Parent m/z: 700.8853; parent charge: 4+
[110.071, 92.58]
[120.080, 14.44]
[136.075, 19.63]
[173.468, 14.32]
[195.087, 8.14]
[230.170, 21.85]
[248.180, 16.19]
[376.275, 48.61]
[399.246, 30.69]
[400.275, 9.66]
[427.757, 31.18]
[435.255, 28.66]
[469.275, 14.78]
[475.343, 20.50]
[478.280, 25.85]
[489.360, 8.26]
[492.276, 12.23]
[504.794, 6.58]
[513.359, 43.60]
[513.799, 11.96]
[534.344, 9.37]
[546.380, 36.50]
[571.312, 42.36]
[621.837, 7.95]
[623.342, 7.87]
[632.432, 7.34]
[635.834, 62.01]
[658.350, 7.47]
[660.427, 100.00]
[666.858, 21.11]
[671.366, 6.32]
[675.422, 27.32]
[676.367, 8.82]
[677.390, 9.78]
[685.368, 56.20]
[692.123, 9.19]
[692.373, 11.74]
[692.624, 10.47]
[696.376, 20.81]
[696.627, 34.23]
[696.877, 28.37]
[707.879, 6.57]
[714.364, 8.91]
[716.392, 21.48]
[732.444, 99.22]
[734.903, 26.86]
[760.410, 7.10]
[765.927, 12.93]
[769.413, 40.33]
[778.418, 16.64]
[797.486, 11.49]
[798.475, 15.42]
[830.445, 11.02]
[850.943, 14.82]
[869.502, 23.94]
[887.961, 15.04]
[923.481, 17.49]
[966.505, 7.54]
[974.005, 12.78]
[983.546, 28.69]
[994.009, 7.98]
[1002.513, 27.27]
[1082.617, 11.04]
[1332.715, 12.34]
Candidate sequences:
#1 [TMT6plex]-VALFHGTADEVVSYVNHGEAVK[TMT6plex], 90%
Modified residues: a TMT 6/10/11-plex tag on the N-terminus and a TMT 6/10/11-plex tag on K22 | Precursor mass error: +5.7 ppm | Backbone bonds with an ion: 20 of 21 | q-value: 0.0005 | From protein: Carboxylic ester hydrolase (CTHT_0019650, G0S349) | Residues: 215-236 | Taxon: Chaetomium thermophilum
Annotation:
[110.071, 92.58] H immonium
[120.080, 14.44] F immonium
[136.075, 19.63] Y immonium
[173.468, 14.32] n/a
[195.087, 8.14] internal HG
[230.170, 21.85] intact tag
[248.180, 16.19] n/a
[376.275, 48.61] y1
[399.246, 30.69] b5^2+
[400.275, 9.66] b2
[427.757, 31.18] b6^2+
[435.255, 28.66] y6^2+
[469.275, 14.78] b7-H2O^2+
[475.343, 20.50] y2
[478.280, 25.85] b7^2+
[489.360, 8.26] n/a
[492.276, 12.23] y7^2+
[504.794, 6.58] b8-H2O^2+
[513.359, 43.60] b3
[513.799, 11.96] b8^2+
[534.344, 9.37] n/a
[546.380, 36.50] y3
[571.312, 42.36] b9^2+
[621.837, 7.95] n/a
[623.342, 7.87] y9^2+
[632.432, 7.34] a4
[635.834, 62.01] b10^2+
[658.350, 7.47] y10-NH3^2+
[660.427, 100.00] b4
[666.858, 21.11] y10^2+
[671.366, 6.32] n/a
[675.422, 27.32] y4
[676.367, 8.82] b11-H2O^2+
[677.390, 9.78] n/a
[685.368, 56.20] b11^2+
[692.123, 9.19] n/a
[692.373, 11.74] n/a
[692.624, 10.47] n/a
[696.376, 20.81] prec-H2O^4+
[696.627, 34.23] prec-NH3^4+
[696.877, 28.37] prec-NH3^4+ isotope
[707.879, 6.57] y11-NH3^2+
[714.364, 8.91] y18^3+
[716.392, 21.48] y11^2+
[732.444, 99.22] y5
[734.903, 26.86] b12^2+
[760.410, 7.10] n/a
[765.927, 12.93] y12^2+
[769.413, 40.33] b13-H2O^2+
[778.418, 16.64] b13^2+
[797.486, 11.49] b5
[798.475, 15.42] n/a
[830.445, 11.02] y13^2+
[850.943, 14.82] b14-H2O^2+
[869.502, 23.94] y6
[887.961, 15.04] y14^2+
[923.481, 17.49] y15^2+
[966.505, 7.54] b16^2+
[974.005, 12.78] y16^2+
[983.546, 28.69] y7
[994.009, 7.98] y17-NH3^2+
[1002.513, 27.27] y17^2+
[1082.617, 11.04] y8
[1332.715, 12.34] y10

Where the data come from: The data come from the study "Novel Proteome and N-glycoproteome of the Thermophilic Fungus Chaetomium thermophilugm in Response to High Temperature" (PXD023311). Sample from Thermochaetoides thermophila. Recorded for this sample: strain: CGMCC 3.17990; material: mycelium; medium: CCM medium; time: 3 days growth; temperature: 30, 50 and 55 °C mixed in one TMT set; fraction: 5. Peptides were generated by digestion with trypsin. Precursors were fragmented using HCD; instrument: Q Exactive Plus.